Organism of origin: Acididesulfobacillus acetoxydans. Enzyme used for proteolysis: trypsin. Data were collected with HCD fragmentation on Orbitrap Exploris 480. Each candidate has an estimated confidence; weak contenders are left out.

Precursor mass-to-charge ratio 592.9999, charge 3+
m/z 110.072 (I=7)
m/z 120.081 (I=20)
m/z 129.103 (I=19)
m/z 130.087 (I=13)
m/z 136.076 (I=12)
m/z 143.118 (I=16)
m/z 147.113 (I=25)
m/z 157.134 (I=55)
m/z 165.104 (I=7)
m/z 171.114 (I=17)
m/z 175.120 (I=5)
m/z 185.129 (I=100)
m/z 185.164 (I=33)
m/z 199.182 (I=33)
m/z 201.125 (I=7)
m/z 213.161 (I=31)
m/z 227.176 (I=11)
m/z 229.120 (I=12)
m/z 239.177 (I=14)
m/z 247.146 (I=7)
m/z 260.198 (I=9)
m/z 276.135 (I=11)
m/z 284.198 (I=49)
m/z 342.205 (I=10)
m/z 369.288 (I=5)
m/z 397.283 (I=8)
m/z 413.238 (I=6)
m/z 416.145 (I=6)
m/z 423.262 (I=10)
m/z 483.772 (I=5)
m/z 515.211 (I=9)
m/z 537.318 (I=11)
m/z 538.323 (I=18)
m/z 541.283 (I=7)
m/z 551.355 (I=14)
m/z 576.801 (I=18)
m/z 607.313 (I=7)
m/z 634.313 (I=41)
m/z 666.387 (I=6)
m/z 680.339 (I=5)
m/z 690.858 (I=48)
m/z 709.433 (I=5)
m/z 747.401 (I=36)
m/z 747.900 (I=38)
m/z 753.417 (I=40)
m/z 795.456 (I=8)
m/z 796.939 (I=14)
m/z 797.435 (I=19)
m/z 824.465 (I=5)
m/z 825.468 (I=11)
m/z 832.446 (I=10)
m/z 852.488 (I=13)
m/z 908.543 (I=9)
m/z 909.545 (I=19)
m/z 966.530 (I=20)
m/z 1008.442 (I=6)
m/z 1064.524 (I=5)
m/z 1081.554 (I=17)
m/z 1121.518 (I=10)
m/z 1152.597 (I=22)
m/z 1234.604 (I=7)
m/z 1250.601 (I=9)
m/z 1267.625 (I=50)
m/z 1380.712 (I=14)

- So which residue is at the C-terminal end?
  Lysine, symbol K.

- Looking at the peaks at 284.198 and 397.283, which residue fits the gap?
  Spacing 113.085 -> leucine or isoleucine (L/I), residue mass 113.084.

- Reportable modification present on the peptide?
  No, none to report.

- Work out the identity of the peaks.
  * 129.103 = y1-H2O+
* 130.087 = y1-NH3+
* 136.076 = immonium Y
* 143.118 = internal AV-CO
* 147.113 = y1+
* 157.134 = a2+
* 171.114 = internal AV
* 185.129 = b2+
* 185.164 = internal VL-CO
* 199.182 = internal LI-CO
* 201.125 = internal ID-CO
* 213.161 = internal VL
* 227.176 = internal LI
* 229.120 = internal ID
* 260.198 = y2+
* 284.198 = b3+
* 342.205 = internal LID
* 369.288 = a4+
* 397.283 = b4+
* 413.238 = internal LIDA
* 416.145 = internal DADN
* 423.262 = y3+
* 483.772 = y8++
* 541.283 = y9++
* 551.355 = y4+
* 576.801 = y10++
* 634.313 = y11++
* 666.387 = y5+
* 690.858 = y12++
* 747.401 = y13++
* 747.900 = y13++ 13C
* 753.417 = y6+
* 796.939 = y14++
* 797.435 = y14++ 13C
* 832.446 = y15++
* 852.488 = y7+
* 966.530 = y8+
* 1064.524 = y9-NH3+
* 1081.554 = y9+
* 1152.597 = y10+
* 1250.601 = y11-NH3+
* 1267.625 = y11+
* 1380.712 = y12+

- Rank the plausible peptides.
  IAVLIDADNVSDKYIK (confidence 99%)